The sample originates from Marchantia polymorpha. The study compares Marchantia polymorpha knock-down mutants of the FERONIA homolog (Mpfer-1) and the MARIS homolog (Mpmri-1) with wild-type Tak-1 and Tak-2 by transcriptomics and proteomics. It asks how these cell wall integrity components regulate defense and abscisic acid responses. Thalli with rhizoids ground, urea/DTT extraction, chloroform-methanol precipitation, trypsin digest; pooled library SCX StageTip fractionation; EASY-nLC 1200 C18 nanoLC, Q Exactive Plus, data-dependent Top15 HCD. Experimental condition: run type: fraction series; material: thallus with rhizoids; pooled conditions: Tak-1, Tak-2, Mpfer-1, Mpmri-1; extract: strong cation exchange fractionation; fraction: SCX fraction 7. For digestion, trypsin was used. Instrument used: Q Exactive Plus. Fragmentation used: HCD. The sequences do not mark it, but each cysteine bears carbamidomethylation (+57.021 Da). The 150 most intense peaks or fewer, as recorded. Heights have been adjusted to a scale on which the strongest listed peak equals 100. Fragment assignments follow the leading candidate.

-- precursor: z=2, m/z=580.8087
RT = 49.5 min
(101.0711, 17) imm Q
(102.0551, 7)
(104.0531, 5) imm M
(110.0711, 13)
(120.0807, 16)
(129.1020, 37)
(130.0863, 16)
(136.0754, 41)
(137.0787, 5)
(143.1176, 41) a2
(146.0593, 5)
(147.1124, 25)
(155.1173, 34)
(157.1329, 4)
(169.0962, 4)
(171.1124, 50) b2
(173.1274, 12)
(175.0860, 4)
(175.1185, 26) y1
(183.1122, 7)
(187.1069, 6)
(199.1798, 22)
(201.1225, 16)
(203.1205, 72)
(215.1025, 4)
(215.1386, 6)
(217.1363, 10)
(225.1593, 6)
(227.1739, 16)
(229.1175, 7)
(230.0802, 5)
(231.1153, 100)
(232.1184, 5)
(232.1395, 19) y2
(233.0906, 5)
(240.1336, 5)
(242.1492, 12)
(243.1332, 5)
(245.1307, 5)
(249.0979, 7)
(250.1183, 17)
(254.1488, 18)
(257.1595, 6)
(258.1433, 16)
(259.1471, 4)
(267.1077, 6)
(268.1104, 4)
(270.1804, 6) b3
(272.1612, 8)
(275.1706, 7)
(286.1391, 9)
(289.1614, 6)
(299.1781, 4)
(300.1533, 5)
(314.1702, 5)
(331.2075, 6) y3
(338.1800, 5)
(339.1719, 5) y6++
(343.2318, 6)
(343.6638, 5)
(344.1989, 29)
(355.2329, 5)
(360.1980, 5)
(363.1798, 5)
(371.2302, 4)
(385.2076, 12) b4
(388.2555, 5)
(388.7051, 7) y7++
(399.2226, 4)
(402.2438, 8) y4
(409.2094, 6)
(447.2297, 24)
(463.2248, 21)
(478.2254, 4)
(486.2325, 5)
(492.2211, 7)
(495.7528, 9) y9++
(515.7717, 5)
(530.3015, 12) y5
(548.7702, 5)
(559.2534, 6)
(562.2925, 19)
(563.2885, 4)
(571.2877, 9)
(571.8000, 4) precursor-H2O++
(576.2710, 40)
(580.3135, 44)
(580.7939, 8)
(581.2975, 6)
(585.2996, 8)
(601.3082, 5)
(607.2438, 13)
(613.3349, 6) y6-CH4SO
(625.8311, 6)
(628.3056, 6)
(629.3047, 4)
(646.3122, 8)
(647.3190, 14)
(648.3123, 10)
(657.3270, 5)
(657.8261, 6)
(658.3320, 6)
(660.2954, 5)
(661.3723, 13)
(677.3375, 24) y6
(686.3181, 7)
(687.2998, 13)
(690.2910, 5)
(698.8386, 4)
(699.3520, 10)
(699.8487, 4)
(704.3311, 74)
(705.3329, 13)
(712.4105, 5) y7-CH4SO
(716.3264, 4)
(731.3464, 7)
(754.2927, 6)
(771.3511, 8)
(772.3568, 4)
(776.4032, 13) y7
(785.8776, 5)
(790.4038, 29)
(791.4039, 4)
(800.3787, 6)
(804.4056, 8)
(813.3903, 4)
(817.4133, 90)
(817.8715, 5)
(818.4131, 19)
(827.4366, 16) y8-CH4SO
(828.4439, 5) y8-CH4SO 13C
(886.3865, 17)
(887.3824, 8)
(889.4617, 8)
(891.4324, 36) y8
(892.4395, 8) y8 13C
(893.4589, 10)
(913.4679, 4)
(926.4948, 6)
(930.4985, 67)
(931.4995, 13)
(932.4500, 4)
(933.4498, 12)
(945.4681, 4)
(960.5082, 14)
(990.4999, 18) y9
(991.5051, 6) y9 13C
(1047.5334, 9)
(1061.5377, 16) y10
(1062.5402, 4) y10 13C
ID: VAVDVM[Oxidation]QAVGR, probability 0.99
Mods: oxidation on M6; Elemental formula: C48H85N15O16S; Calculated mass: 1159.6019 Da; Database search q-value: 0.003; Measured neutral mass: 1159.603 Da
Looks chimeric with: VMILQESANR/2 at m/z 580.81, with b2 231.1153, y2 289.1614, b3 344.1989, y3 360.1980, y4 447.2297, y5 576.2710, y6 704.3311, y7 817.4133, y8 930.4985